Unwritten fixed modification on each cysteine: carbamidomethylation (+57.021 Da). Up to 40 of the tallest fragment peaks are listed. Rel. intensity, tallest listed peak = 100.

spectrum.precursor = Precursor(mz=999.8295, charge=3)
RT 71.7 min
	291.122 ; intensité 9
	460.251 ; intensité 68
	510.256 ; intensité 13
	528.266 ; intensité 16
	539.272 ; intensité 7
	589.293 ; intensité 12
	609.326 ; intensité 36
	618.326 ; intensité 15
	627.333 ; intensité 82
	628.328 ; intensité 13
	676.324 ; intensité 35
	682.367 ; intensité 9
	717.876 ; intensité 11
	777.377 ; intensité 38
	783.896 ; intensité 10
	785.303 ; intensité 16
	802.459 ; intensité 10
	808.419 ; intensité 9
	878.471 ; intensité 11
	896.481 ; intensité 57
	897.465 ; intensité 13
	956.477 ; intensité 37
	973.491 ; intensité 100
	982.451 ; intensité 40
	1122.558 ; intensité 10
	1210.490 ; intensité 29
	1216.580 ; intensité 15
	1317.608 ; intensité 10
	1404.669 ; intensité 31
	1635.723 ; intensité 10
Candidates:
#1 TPETVVPTAPELQASASTDQPVTSEPTSR via the M+1 peak | 90%
Chemical formula: C126H206N34O50 | Explained intensity: 64% | From protein: Mediator of DNA damage checkpoint protein 1 (MDC1, Q14676) | Protein's organism: Homo sapiens | Measured neutral mass: 2996.467 Da (M+1 peak) | Residues whose order the peaks leave open: T1-V5, P7-E11, L12-A16, S17-T18, D19-Q20, P21-V22, P26-R29
Marked peaks:
	291.122 ; intensité 9 ?
	460.251 ; intensité 68 y4
	510.256 ; intensité 13 b5-H2O
	528.266 ; intensité 16 b5
	539.272 ; intensité 7 ?
	589.293 ; intensité 12 y5
	609.326 ; intensité 36 b6-H2O
	618.326 ; intensité 15 ?
	627.333 ; intensité 82 b6
	628.328 ; intensité 13 ?
	676.324 ; intensité 35 y6
	682.367 ; intensité 9 ?
	717.876 ; intensité 11 ?
	777.377 ; intensité 38 y7
	783.896 ; intensité 10 ?
	785.303 ; intensité 16 ?
	802.459 ; intensité 10 ?
	808.419 ; intensité 9 ?
	878.471 ; intensité 11 ?
	896.481 ; intensité 57 ?
	897.465 ; intensité 13 ?
	956.477 ; intensité 37 y9-NH3
	973.491 ; intensité 100 y9
	982.451 ; intensité 40 ?
	1122.558 ; intensité 10 b11
	1210.490 ; intensité 29 ?
	1216.580 ; intensité 15 y11
	1317.608 ; intensité 10 ?
	1404.669 ; intensité 31 y13
	1635.723 ; intensité 10 ?

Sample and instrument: The origin of the sample is Homo sapiens. Sample details: strain: U2OS; treatment: hydroxyurea; time: 2 h; extract: His10-SUMO-2 conjugate purification (denaturing). Proteolysis was carried out with trypsin. Which fragmentation method? HCD.